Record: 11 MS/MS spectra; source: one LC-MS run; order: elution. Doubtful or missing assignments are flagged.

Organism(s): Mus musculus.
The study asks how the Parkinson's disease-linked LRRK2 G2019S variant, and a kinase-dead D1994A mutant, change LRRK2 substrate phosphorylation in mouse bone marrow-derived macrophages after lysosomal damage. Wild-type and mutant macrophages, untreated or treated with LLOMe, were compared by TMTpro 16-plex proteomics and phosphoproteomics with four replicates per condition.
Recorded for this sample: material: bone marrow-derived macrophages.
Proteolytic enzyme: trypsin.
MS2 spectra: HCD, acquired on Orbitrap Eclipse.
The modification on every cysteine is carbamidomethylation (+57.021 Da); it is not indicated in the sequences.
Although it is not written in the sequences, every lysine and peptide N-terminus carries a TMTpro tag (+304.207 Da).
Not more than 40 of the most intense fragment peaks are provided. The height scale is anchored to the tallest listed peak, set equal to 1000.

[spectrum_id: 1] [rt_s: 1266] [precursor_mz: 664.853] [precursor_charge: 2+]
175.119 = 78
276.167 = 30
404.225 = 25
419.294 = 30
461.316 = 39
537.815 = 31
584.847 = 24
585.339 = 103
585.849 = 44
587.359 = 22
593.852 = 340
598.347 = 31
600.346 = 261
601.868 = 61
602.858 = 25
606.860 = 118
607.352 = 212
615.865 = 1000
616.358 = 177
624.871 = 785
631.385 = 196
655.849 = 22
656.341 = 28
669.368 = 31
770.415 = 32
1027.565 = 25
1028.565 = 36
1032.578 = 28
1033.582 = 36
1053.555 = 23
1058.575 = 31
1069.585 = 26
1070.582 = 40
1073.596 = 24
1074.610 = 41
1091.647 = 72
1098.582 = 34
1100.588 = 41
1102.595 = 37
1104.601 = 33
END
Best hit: RTS[Phospho]PVQTR - 98%
Ions assigned: 615.865 [precursor-H3PO4++] | 600.346 [y5] | 631.385 [b3-H3PO4] | 175.119 [y1] | 461.316 [b1] | 770.415 [y7-H3PO4] | 669.368 [y6-H3PO4] | 276.167 [y2] | 656.341 [precursor-NH3++] | 404.225 [y3] | 655.849 [precursor-H2O++]

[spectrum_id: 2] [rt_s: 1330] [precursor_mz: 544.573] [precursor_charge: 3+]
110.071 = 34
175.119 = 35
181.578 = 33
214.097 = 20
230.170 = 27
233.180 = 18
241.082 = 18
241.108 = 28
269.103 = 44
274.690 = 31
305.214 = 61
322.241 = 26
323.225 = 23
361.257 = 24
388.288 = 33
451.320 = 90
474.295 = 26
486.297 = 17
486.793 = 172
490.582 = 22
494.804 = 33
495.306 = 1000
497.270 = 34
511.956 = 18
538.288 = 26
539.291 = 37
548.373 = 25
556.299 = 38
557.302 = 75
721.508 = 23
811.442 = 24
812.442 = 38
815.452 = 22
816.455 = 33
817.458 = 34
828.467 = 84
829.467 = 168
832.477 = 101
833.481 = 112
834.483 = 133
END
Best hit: RSSM[Oxidation]SSY[Phospho]EER - 35%; alternatively RSSM[Oxidation]SS[Phospho]YEER - 10%; alternatively RSSM[Oxidation]S[Phospho]SYEER - 10%
The site of the modification is ambiguous.
Ions assigned for the leading candidate: 305.214 [intact tag] | 175.119 [y1]

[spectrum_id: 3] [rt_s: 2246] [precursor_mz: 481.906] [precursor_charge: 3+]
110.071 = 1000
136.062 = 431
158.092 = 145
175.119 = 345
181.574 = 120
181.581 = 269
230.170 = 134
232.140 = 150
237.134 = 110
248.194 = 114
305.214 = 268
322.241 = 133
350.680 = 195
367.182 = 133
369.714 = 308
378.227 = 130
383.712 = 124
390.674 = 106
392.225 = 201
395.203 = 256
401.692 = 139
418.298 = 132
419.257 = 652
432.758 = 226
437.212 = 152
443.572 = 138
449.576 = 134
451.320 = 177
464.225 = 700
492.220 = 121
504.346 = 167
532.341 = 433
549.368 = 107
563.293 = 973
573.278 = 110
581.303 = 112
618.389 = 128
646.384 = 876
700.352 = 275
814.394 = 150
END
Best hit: NLNHVS[Phospho]YGR - 99%
Ions assigned: 110.071 [immonium H] | 563.293 [y5-H3PO4] | 646.384 [b3] | 464.225 [y4-H3PO4] | 419.257 [b1] | 532.341 [b2] | 175.119 [y1] | 700.352 [y6-H3PO4] | 305.214 [intact tag] | 395.203 [y3] | 432.758 [b5-H2O++] | 392.225 [b4++] | 350.680 [y6-H3PO4++] | 504.346 [a2] | 814.394 [y7-H3PO4] | 232.140 [y2] | 158.092 [y1-NH3] | 618.389 [a3] | 383.712 [b4-NH3++] | 237.134 [int(HV)]

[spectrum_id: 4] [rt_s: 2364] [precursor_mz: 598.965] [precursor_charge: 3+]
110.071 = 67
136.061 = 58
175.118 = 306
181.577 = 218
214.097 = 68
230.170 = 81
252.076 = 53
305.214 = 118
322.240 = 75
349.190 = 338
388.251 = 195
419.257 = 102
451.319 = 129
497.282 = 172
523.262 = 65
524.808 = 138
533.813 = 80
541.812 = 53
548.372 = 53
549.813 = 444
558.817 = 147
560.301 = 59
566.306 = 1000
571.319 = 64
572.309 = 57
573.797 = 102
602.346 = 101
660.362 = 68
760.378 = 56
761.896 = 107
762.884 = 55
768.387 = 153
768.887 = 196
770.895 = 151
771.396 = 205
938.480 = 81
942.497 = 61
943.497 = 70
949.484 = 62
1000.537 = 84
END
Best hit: GGPGSASLS[Phospho]PPRGDR - 75%; alternatively GGPGSAS[Phospho]LSPPRGDR - 15%
The site of the modification is ambiguous.
Ions assigned for the leading candidate: 566.306 [precursor-H3PO4+++] | 349.190 [y6++] | 175.118 [y1] | 305.214 [intact tag] | 761.896 [b14-H3PO4++] | 419.257 [b2] | 1000.537 [b9-H3PO4] | 660.362 [b5] | 523.262 [int(PPRGD)]

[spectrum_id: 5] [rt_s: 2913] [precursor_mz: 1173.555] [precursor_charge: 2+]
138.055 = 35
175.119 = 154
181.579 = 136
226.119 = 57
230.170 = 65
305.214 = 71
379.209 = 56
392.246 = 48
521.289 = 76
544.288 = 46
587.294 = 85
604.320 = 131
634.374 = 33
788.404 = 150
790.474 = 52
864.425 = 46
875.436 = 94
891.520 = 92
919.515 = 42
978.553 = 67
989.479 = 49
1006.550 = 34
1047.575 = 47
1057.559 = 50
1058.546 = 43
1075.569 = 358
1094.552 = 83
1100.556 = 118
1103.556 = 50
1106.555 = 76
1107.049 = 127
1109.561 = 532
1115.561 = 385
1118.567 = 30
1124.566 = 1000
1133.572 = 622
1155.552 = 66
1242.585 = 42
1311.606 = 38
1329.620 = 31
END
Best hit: SEIRESSPS[Phospho]NSPSPQGFR - 75%; alternatively SEIRESS[Phospho]PSNSPSPQGFR - 20%
The site of the modification is ambiguous.
Ions assigned for the leading candidate: 1124.566 [precursor-H3PO4++] | 1075.569 [b7-H2O] | 175.119 [y1] | 788.404 [y7] | 604.320 [y5] | 875.436 [y8] | 891.520 [a5] | 587.294 [y5-NH3] | 521.289 [b2] | 305.214 [intact tag] | 978.553 [a6] | 1155.552 [y11-H3PO4] | 226.119 [int(PQ)] | 379.209 [y3] | 790.474 [b4] | 989.479 [y9] | 392.246 [b1] | 864.425 [y16-H3PO4++] | 1242.585 [y12-H3PO4] | 919.515 [b5] | 1006.550 [b6] | 634.374 [b3] | 1329.620 [y13-H3PO4]

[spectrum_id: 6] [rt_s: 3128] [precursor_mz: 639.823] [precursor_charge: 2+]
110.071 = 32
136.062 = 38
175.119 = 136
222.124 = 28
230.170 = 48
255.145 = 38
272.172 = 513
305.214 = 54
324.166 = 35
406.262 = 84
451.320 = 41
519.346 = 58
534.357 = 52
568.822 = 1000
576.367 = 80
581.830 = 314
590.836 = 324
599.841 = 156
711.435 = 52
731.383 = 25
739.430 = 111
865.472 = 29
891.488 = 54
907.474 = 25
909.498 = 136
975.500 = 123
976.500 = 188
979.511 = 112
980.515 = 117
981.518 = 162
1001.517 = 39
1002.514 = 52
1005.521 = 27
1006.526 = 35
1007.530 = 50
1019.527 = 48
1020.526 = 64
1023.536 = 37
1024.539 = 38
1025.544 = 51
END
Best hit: TIGYTS[Phospho]PR - 98%
Ions assigned: 272.172 [y2] | 590.836 [precursor-H3PO4++] | 175.119 [y1] | 909.498 [b6-H3PO4] | 739.430 [b4] | 406.262 [b1] | 576.367 [b3] | 519.346 [b2] | 305.214 [intact tag] | 711.435 [a4] | 255.145 [y2-NH3]

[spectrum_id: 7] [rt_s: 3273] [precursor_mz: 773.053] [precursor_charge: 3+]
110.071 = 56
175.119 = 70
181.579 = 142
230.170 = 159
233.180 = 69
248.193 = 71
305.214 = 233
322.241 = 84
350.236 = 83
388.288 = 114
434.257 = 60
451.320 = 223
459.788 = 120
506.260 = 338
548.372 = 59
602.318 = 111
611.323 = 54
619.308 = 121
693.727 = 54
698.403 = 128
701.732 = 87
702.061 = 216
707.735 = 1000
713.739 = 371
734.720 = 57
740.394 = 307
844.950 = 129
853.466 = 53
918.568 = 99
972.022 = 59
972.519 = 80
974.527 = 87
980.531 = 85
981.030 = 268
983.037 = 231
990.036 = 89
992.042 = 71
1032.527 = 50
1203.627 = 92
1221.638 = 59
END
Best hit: ES[Phospho]ALSRASDES[Phospho]LRK - 30%; alternatively ESALS[Phospho]RASDES[Phospho]LRK - 20%; alternatively ESALSRAS[Phospho]DES[Phospho]LRK - 10%
The site of the modification is ambiguous.
Ions assigned for the leading candidate: 740.394 [precursor-H3PO4+++] | 305.214 [intact tag] | 451.320 [y1] | 459.788 [y5-H3PO4++] | 602.318 [b9-H3PO4++] | 918.568 [y5-H3PO4] | 1203.627 [b9-H3PO4] | 434.257 [b1]

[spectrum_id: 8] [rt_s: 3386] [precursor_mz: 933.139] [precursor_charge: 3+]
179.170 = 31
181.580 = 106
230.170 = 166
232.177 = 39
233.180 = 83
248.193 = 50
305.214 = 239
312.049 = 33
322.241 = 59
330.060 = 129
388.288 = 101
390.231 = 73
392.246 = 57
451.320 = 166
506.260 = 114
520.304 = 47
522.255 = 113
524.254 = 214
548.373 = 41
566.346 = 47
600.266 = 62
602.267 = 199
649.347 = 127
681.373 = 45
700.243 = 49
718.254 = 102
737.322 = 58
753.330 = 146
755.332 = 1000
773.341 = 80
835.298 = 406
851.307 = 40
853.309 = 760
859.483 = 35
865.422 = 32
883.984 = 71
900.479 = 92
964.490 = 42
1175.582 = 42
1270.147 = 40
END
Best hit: SQEPISNDQKVS[Phospho]DDDK - 90%
Ions assigned: 305.214 [intact tag] | 451.320 [y1] | 649.347 [b3] | 900.479 [precursor-H3PO4+++] | 392.246 [b1] | 566.346 [y2] | 520.304 [b2] | 681.373 [y3] | 1175.582 [b8] | 964.490 [y6-H3PO4] | 859.483 [b5] | 865.422 [y5-H3PO4]

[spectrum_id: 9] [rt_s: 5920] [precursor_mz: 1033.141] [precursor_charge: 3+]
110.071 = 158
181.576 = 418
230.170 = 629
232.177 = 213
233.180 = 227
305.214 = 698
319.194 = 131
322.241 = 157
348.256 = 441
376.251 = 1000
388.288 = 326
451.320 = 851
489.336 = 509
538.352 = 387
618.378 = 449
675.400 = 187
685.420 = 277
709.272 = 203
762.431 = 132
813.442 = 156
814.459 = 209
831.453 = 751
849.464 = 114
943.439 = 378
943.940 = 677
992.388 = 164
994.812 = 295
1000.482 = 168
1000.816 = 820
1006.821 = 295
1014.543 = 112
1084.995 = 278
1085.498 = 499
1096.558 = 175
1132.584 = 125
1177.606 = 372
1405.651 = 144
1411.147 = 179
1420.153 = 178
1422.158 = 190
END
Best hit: AIEGSS[Phospho]PADNRYCDYAEEFSK - 85%; alternatively AIEGSSPADNRY[Phospho]CDYAEEFSK - 10%
The site of the modification is ambiguous.
Ions assigned for the leading candidate: 376.251 [b1] | 451.320 [y1] | 831.453 [b6-H3PO4] | 305.214 [intact tag] | 943.940 [y12++ isotope] | 489.336 [b2] | 1085.498 [y15++ isotope] | 618.378 [b3] | 348.256 [a1] | 538.352 [y2] | 943.439 [y12++] | 1177.606 [y7] | 1084.995 [y15++] | 685.420 [y3] | 814.459 [y4] | 675.400 [b4] | 1000.482 [precursor-H3PO4+++] | 762.431 [b5] | 1014.543 [y6]

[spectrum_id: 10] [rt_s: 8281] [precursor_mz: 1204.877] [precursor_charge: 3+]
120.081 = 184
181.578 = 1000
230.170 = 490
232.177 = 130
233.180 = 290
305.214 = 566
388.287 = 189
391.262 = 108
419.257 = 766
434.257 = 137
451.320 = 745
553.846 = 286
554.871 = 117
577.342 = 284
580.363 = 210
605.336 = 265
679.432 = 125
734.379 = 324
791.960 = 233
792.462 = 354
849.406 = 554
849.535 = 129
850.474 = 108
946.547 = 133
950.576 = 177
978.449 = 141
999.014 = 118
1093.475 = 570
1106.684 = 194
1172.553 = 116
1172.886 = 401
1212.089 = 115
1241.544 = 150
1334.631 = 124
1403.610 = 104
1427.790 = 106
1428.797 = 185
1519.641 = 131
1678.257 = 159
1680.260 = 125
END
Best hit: NWEDEDFYDS[Phospho]DDDTFLDRTGLVEK - 95%
Ions assigned: 419.257 [b1] | 451.320 [y1] | 1093.475 [b6] | 305.214 [intact tag] | 849.406 [b4] | 792.462 [y11++ isotope] | 734.379 [b3] | 553.846 [y7++] | 577.342 [a2] | 605.336 [b2] | 791.960 [y11++] | 580.363 [y2] | 1106.684 [y7] | 120.081 [immonium F] | 950.576 [y6] | 978.449 [b5] | 849.535 [y5] | 679.432 [y3] | 999.014 [y15-H3PO4++] | 391.262 [a1] | 1403.610 [b8]

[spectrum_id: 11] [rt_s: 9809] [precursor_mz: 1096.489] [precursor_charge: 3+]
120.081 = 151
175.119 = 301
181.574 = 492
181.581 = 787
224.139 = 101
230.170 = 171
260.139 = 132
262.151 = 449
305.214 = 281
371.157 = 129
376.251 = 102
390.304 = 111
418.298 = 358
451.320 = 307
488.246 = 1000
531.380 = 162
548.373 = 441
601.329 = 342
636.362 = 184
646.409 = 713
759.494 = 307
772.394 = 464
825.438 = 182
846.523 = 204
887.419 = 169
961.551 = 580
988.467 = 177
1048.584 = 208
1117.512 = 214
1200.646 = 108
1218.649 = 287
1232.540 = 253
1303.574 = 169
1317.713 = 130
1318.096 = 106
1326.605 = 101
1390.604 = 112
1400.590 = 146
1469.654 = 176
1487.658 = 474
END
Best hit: LLDLSDSTS[Phospho]VAS[Phospho]FPSADETDGNLPESR - 65%; alternatively LLDLSDST[Phospho]SVAS[Phospho]FPSADETDGNLPESR - 30%
The site of the modification is ambiguous.
Ions assigned for the leading candidate: 488.246 [y4] | 646.409 [b3] | 961.551 [b6] | 1487.658 [y14] | 772.394 [y7] | 262.151 [y2] | 418.298 [b1] | 601.329 [y5] | 759.494 [b4] | 175.119 [y1] | 1218.649 [b9-H3PO4] | 305.214 [intact tag] | 1232.540 [y11] | 1117.512 [y10] | 1048.584 [b7] | 846.523 [b5] | 988.467 [y9] | 1469.654 [y14-H2O] | 887.419 [y8] | 1303.574 [y12] | 531.380 [b2] | 120.081 [immonium F] | 1317.713 [b10-H3PO4] | 371.157 [int(PSAD)] | 1390.604 [y13] | 390.304 [a1]